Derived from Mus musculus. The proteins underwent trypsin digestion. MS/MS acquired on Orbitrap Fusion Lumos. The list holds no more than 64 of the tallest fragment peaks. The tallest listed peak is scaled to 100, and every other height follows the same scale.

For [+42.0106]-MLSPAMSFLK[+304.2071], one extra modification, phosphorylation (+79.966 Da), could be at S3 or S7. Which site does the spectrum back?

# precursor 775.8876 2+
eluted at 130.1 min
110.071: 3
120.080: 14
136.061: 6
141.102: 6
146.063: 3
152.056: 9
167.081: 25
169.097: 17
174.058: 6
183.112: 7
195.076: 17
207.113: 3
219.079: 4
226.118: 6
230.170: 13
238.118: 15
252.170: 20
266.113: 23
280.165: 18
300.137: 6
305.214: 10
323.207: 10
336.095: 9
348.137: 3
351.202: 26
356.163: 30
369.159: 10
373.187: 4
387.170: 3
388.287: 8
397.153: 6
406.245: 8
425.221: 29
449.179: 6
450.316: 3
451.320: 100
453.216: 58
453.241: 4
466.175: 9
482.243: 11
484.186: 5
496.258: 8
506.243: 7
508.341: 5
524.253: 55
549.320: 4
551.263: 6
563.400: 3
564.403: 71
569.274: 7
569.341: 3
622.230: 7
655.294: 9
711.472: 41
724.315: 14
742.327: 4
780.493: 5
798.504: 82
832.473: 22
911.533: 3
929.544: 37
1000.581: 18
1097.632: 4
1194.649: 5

With the modification at S3, the peptide reads [+42.0106]-MLS[+79.9663]PAMSFLK[+304.2071]. Take y4 at 798.504, y5 at 929.544 and y6 at 1000.581: this evidence fits S3 and not S7.

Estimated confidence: 0.99
Assigned peaks: F immonium = 120.08 | internal PA-CO = 141.10 | a1 = 146.06 | internal PA = 169.10 | b1 = 174.06 | internal MS = 219.08 | internal PAM = 300.14 | intact tag = 305.21 | internal S[+79.9663]PA = 336.10 | b3-H3PO4 = 356.16 | internal PAMS = 387.17 | internal LS[+79.9663]PA = 449.18 | y1 = 451.32 | b4-H3PO4 = 453.22 | b5-H3PO4 = 524.25 | y7^2 = 549.32 | y2 = 564.40 | b5 = 622.23 | b6-H3PO4 = 655.29 | y3 = 711.47 | b7-H3PO4 = 742.33 | y4-H2O = 780.49 | y4 = 798.50 | y5-H2O = 911.53 | y5 = 929.54 | y6 = 1000.58 | y7 = 1097.63